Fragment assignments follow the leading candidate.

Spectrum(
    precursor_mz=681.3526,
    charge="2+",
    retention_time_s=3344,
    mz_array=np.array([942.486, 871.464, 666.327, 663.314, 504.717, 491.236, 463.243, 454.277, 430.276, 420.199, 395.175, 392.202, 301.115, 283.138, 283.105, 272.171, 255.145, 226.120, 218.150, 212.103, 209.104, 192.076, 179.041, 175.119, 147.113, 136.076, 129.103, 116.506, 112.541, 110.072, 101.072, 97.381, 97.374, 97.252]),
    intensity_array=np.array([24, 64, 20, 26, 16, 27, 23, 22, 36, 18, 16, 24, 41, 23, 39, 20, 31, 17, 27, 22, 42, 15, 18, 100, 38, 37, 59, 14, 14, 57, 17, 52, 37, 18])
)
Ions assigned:
110.072  imm. H
175.119  y1
212.103  b3
255.145  a4
283.138  b4
392.202  a5
420.199  b5
430.276  y4
463.243  y10-17^2
491.236  b6
871.464  y9
942.486  y10
Leading candidate: PGGAHAPSAADALAR
Confidence: 90%
Mods: none; Elemental formula: C57H92N20O19; Calculated mass: 1360.6848 Da; Intensity explained: 42%; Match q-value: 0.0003; Protein: Flagellar associated protein (CHLRE_12g536600v5, A0A2K3D574); Residues: 1355-1369

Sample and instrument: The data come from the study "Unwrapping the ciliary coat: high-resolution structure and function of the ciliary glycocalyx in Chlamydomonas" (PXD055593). The sample comes from Chlamydomonas reinhardtii. Conditions of this sample: strain: M32; genotype: wild type; material: isolated cilia. Digest: trypsin. Spectra from Q Exactive HF, fragmentation method HCD.